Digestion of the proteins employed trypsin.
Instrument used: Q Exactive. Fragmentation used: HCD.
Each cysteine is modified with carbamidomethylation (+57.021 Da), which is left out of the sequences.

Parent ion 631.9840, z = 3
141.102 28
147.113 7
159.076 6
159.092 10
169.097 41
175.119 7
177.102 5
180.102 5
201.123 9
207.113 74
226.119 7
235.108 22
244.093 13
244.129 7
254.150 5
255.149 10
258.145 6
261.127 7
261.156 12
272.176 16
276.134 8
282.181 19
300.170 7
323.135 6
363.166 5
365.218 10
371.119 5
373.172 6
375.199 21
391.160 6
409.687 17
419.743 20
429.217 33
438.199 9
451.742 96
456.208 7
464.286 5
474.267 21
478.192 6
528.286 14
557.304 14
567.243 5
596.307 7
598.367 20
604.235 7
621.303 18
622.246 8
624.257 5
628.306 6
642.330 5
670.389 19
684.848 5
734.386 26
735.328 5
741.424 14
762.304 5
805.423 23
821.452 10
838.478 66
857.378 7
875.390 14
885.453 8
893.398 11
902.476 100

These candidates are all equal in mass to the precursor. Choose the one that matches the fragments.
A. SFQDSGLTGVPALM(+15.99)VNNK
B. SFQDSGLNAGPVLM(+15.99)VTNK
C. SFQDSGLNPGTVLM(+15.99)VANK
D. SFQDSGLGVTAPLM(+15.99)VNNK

Option: A; peptide: SFQDSGLTGVPALM(+15.99)VNNK. The b and y ion matches total 15 for A, 7 for B, 7 for C and 13 for D.

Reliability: confident
Peak labels:
902.476	y8
451.742	y8^2
207.113	a2
838.478	y8-CH4SO
169.097	internal PA
429.217	internal PALM(+15.99)
141.102	internal PA-CO
734.386	y6
805.423	y7
235.108	b2
375.199	y3
474.267	y4
419.743	y8-CH4SO^2
670.389	y6-CH4SO
282.181	internal PAL
621.303	y5
557.304	y5-CH4SO
875.390	b9-H2O
528.286	internal PALM(+15.99)V
741.424	y7-CH4SO
244.093	internal QD
261.156	y2
893.398	b9
885.453	y8-NH3
276.134	internal FQ
622.246	b6
261.127	internal LM(+15.99)
147.113	y1
604.235	b6-H2O
244.129	y2-NH3
478.192	b4
391.160	internal FQD
159.076	internal TG
373.172	internal DSGL
258.145	internal SGL
642.330	internal PALM(+15.99)VN
735.328	b7
363.166	b3
254.150	internal GVP